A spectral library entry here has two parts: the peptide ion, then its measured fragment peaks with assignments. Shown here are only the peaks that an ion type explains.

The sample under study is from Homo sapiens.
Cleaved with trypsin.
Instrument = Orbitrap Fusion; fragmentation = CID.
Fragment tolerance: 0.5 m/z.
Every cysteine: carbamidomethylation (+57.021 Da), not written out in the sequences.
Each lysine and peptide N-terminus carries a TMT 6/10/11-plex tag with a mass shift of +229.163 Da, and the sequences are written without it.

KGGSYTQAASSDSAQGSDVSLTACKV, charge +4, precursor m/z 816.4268
475.39   189 y2
590.86   214 b7^2
626.60   286 b8^2 or b2-H2O
635.37   785 y3
636.44   132 y3 isotope
661.92   702 b9^2
705.34   223 b10^2
706.35   517 y4
707.45   119 y4 isotope
807.72   1000 y5
885.49   591 b14^2
920.39   137 y6
949.88   289 b15^2
1007.32   298 y7
1008.45   102 y7 isotope
1079.01   530 b18^2
1128.39   481 b19^2
Match confidence: 0.99

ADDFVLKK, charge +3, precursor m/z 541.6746
301.28   25 b1
376.29   177 y1
377.44   21 y1 isotope
416.24   100 b2
423.89   105 y3^2
531.25   287 b3
535.66   119 precursor-H2O^3
547.03   113 y5^2
604.49   202 y6^2
624.71   212 b7^2
662.12   83 y7^2
678.24   51 b4
733.37   1000 y2
777.38   31 b5
Match confidence: 0.99

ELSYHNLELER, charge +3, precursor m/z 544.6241
175.23   54 y1
359.24   43 b1
430.39   419 b5^2
455.88   197 y7^2
472.29   39 b2
487.46   1000 b6^2
528.33   127 y4-H2O or y8-H2O^2
538.84   597 precursor-H2O^3
559.16   144 b3
608.49   198 b8^2
637.66   141 y10^2
704.31   123 b4-H2O
705.30   37 b4-H2O isotope
722.36   553 b4
723.48   67 b4 isotope
773.27   436 y6
774.29   124 y6 isotope
Match confidence: 0.99

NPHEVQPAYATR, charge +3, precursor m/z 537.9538
275.87   186 y2
289.87   97 b3^2
340.06   189 y6^2
344.25   27 b1
354.39   545 b4^2
403.99   496 y7^2 or b5^2
467.98   1000 b6^2
492.17   32 y4-H2O
510.28   41 y4
516.51   90 b7^2
578.30   72 b3
579.23   28 b3 isotope
581.36   39 y5
634.96   20 y11^2
678.28   581 y6
679.29   257 y6 isotope
707.20   88 b4
708.12   25 b4 isotope
806.24   161 y7 or b5
905.25   68 y8
906.36   35 y8 isotope
Match confidence: 0.99